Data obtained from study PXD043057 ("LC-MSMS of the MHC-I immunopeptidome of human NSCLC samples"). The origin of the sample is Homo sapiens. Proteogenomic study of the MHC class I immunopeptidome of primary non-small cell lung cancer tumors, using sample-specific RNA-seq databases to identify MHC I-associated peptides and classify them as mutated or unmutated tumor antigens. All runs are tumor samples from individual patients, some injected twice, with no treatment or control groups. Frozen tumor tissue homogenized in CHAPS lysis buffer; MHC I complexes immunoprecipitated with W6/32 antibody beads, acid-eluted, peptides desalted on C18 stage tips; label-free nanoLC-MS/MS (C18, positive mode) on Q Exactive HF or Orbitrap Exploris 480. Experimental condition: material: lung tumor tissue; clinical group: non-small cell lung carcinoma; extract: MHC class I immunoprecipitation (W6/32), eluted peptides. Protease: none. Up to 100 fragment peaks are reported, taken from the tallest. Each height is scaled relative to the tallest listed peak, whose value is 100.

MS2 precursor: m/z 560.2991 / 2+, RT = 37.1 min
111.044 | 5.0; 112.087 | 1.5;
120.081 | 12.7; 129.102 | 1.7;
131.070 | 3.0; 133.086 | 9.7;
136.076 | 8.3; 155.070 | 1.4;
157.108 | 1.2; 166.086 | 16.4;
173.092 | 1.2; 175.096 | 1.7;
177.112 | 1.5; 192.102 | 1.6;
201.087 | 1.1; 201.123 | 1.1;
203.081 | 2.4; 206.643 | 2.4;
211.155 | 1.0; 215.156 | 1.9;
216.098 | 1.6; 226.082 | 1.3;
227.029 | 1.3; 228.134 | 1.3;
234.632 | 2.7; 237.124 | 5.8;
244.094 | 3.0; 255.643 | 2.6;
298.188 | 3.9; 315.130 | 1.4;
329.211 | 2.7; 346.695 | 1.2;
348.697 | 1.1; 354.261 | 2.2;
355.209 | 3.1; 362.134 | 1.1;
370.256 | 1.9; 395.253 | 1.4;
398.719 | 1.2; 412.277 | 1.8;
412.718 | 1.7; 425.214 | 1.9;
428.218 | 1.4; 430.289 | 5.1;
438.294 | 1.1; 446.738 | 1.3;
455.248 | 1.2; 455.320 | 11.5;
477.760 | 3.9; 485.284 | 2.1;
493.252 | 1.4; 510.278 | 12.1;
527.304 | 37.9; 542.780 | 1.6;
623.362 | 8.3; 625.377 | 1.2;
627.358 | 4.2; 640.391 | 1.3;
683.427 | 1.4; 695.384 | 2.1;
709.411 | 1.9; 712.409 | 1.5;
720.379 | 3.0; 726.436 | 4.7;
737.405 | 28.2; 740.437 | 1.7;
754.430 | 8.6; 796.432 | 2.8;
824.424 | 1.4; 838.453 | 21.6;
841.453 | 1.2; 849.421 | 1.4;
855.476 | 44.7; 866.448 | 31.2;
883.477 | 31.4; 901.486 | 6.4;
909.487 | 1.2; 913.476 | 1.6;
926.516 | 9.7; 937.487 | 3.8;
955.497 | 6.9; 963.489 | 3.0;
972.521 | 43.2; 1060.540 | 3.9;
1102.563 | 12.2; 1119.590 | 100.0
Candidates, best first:
1. RVRDINEAF, confident
Mods: none | Chemical formula: C48H78N16O15 | Monoisotopic mass: 1118.5833 Da | Precursor mass error: +0.3 ppm | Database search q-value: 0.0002 | Precursor neutral mass: 1118.584 Da | Order not fixed by the main ion series: V2-R3
Fragment annotation: 166.086 y1, 237.124 y2, 963.489 y8, 412.277 b3, 527.304 b4, 640.391 b5, 754.430 b6, 883.477 b7, 477.760 b8²⁺, 395.253 b3-NH3, 510.278 b4-NH3, 255.643 b4-NH3²⁺, 623.362 b5-NH3, 737.405 b6-NH3, 866.448 b7-NH3, 937.487 b8-NH3, 726.436 a6, 855.476 a7, 1119.590 parent, 315.130 int. NEA, 112.087 Imm-R-NH3, 120.081 Imm-F